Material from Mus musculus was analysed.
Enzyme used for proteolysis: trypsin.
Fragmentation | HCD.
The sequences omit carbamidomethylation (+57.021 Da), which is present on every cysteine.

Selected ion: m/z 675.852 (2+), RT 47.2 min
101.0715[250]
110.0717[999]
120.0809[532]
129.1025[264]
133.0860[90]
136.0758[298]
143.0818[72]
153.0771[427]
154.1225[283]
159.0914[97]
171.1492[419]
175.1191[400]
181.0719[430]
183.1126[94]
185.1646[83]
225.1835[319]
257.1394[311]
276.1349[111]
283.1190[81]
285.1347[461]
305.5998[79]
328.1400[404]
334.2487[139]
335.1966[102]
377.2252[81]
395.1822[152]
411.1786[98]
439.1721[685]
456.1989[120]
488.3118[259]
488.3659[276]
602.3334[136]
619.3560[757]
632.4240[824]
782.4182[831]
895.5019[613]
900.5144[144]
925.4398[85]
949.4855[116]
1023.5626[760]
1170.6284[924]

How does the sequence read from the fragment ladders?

The precursor m/z of 675.852 at charge 2+ translates to a neutral mass of 1349.689 Da.

y-ion ladder, read starting at the C-terminus, from H2O plus a proton (19.018):
y1 175.1191: +156.1013 = R
y? 619.3560: +444.2369 = a gap, left open
y? 782.4182: +163.0622 = Y
y? 895.5019: +113.0837 = L/I
y? 1023.5626: +128.0607 = Q
y? 1170.6284: +147.0658 = F
How far from the last y ion to MH+? 180.07 = H with the terminal +43.01

b series, N-terminal residue first, counted from a proton (1.007):
b1 181.0719: +180.0646 = H with the terminal +43.01
b2 328.1400: +147.0681 = F
b3 456.1989: +128.0589 = Q

These singly charged ions give only part of the sequence: (+43.01)-HFQLY<gap 444.2369>R. Mass does not tell L from I, so L stands for either.

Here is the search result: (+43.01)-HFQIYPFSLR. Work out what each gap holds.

PFSL weighs 444.237, for the gap of 444.2369.
Total: 1349.688 Da calculated, 1349.689 Da from the precursor.

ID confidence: 90%
Annotated peaks: imm(Q) = 101.0715, imm(H) = 110.0717, imm(F) = 120.0809, imm(Y) = 136.0758, a1 = 153.0771, y1 = 175.1191, b1 = 181.0719, internal FQ = 276.1349, b2 = 328.1400, b3-NH3 = 439.1721, b3 = 456.1989, y5-NH3 = 602.3334, y5 = 619.3560, y6 = 782.4182, y7 = 895.5019, y8 = 1023.5626, y9 = 1170.6284